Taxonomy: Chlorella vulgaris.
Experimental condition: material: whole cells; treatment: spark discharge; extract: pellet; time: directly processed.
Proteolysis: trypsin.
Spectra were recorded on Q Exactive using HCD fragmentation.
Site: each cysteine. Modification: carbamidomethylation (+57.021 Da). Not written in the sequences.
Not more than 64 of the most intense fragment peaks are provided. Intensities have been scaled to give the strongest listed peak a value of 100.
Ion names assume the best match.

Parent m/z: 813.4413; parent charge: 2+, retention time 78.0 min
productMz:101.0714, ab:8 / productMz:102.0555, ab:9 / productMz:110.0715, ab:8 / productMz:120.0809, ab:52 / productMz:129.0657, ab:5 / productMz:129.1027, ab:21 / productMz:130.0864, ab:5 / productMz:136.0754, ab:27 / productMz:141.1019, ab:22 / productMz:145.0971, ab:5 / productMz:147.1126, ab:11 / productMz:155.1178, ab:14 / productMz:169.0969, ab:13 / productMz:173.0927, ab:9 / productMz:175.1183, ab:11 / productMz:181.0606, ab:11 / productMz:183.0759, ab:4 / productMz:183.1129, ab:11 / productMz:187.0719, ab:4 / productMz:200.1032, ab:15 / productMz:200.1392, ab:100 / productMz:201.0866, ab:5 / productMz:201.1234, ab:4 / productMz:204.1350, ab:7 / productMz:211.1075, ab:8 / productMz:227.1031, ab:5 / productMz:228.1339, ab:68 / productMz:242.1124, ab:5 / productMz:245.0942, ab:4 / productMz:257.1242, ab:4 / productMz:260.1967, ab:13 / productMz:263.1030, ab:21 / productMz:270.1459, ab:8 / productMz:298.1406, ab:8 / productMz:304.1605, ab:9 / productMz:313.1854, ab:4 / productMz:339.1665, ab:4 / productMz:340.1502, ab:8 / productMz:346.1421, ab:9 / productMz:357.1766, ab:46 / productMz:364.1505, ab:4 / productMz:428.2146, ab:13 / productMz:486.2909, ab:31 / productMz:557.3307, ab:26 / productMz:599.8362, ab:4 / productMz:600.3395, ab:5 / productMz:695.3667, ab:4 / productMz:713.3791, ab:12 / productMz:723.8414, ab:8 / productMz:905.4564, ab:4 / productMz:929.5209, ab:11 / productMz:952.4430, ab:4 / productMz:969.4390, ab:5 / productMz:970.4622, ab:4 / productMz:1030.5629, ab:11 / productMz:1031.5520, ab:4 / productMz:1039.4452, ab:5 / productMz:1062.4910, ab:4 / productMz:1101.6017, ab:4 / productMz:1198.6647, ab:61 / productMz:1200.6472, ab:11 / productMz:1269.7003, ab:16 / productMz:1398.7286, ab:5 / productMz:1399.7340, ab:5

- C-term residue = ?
  K (lysine).

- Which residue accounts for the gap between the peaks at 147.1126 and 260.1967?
  The residue mass of leucine or isoleucine (L/I) is 113.0841, which matches the gap of 113.0841.

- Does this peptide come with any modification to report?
  Modifications to report: none.

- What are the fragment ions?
  102.0555: E immonium; 129.1027: y1-H2O; 130.0864: y1-NH3; 141.1019: int. AP-CO; 145.0971: int. AT-CO; 147.1126: y1; 169.0969: int. AP; 173.0927: int. AT; 183.0759: int. EA-H2O; 200.1392: a2; 201.0866: int. EA; 211.1075: b2-NH3; 227.1031: int. PE; 228.1339: b2; 260.1967: y2; 270.1459: int. PAT; 298.1406: int. EAP; 339.1665: b3-H2O; 340.1502: b3-NH3; 357.1766: b3; 428.2146: b4; 486.2909: y4; 557.3307: y5; 599.8362: y12++; 600.3395: y12++ M+1; 929.5209: y9; 1101.6017: y11; 1198.6647: y12; 1269.7003: y13; 1398.7286: y14; 1399.7340: y14 M+1

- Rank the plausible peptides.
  {"NIEAPATGTTIAPELK": "99%"}

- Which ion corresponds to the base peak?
  That's a2 at m/z 200.1392, in other words the first 2 residues (NI), charge 1+, minus CO.

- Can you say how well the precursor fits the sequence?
  Using the theoretical m/z of 813.4409, one obtains an error of +0.5 ppm.

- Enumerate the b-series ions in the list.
  b2, b3 and b4.

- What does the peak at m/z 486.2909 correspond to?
  Peak m/z 486.2909 -> y4: the last 4 residues (PELK), charge 1+.